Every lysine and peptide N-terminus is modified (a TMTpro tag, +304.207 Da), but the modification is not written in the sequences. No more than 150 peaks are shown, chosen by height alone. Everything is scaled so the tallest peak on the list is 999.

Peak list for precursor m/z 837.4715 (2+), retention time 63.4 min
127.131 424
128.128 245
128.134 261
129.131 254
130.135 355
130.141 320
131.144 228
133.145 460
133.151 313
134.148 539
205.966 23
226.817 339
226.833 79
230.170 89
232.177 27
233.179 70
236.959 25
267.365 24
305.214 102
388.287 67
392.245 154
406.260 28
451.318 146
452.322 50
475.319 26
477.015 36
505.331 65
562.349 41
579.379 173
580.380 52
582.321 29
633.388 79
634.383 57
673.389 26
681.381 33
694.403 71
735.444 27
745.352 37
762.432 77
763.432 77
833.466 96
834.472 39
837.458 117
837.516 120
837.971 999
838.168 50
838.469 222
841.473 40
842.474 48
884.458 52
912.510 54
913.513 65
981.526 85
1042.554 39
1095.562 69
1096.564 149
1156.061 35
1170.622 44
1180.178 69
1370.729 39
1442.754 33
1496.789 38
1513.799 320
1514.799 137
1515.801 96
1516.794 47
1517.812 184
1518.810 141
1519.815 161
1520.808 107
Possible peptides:
* SIQEAFDQK, near certain
Mods: only the fixed ones
Elemental formula: C62[13C]14H122N14[15N]4O23
Calculated monoisotopic mass: 1672.9281 Da
Precursor error: +0.2 ppm
From protein: TIGR04552 family protein (Bd1843, Q6MM05)
Location: 267-275
Protein's organism: Bdellovibrio bacteriovorus
Observed mass: 1672.928 Da
Residues the ladder does not order: none
Matched peaks: 127.131 (reporter ion); 128.128 (reporter ion); 128.134 (reporter ion); 129.131 (reporter ion); 130.135 (reporter ion); 130.141 (reporter ion); 131.144 (reporter ion); 133.145 (reporter ion); 133.151 (reporter ion); 134.148 (reporter ion); 305.214 (cleaved tag); 392.245 (b1); 451.318 (y1); 452.322 (y1 isotope); 505.331 (b2); 562.349 (y2-NH3); 579.379 (y2); 580.380 (y2 isotope); 633.388 (b3); 694.403 (y3); 762.432 (b4); 763.432 (b4 isotope); 833.466 (b5); 834.472 (b5 isotope); 841.473 (y4); 912.510 (y5); 1095.562 (b7)

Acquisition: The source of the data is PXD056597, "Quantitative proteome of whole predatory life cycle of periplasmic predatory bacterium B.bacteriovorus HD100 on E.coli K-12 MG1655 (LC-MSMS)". Source species: Bdellovibrio bacteriovorus HD100. The sample: strain: HD100 and K-12 MG1655; material: cell pellet; genotype: wild type; medium: Ca/HEPES buffer. Enzyme: trypsin. The peptides were measured on Orbitrap Fusion Lumos.